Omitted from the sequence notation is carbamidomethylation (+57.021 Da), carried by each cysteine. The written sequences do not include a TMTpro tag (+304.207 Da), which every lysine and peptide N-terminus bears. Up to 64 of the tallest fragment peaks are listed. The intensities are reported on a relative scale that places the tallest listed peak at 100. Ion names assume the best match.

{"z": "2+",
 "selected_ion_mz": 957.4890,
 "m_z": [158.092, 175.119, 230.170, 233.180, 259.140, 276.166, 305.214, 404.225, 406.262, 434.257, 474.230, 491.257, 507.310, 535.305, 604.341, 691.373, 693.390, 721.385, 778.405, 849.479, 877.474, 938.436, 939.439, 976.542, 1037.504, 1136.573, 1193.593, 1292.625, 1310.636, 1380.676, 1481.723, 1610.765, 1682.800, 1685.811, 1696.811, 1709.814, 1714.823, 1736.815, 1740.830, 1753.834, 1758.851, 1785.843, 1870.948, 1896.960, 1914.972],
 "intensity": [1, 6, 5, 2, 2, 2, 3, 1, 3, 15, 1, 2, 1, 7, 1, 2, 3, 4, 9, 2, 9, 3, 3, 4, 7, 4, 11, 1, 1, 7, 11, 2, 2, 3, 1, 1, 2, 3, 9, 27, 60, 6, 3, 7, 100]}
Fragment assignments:
* 158.092 = y1-17
* 175.119 = y1
* 259.140 = y2-17
* 276.166 = y2
* 305.214 = tag ion
* 404.225 = y3
* 406.262 = a1
* 434.257 = b1
* 474.230 = y4-17
* 491.257 = y4
* 507.310 = a2
* 535.305 = b2
* 604.341 = y5
* 691.373 = y6
* 693.390 = a3
* 721.385 = b3
* 778.405 = b4
* 849.479 = a5
* 877.474 = b5
* 938.436 = y8
* 976.542 = b6
* 1037.504 = y9
* 1136.573 = b7
* 1193.593 = y11
* 1292.625 = b9-18
* 1310.636 = b9
Plausible peptides:
#1 ETWGVVCSSLSQTR [very strong]
Modified residues: only the fixed ones
Theoretical neutral mass: 1912.9638 Da
Backbone bonds with an ion: 13 of 13
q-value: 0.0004
From protein: Titin (TTN, A0A9F5I8Y1)
Measured neutral mass: 1912.963 Da
Residues whose order the peaks leave open: none

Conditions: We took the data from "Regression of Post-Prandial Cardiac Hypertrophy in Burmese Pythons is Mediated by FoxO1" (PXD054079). Organism: Python bivittatus. Sample details: material: heart ventricle tissue; mixed: pooled feeding timepoints (TMT multiplex). The peptides result from digestion with trypsin. Data acquired on Q Exactive HF-X. Fragment m/z values are singly charged equivalents where a charge could be assigned, and as recorded otherwise.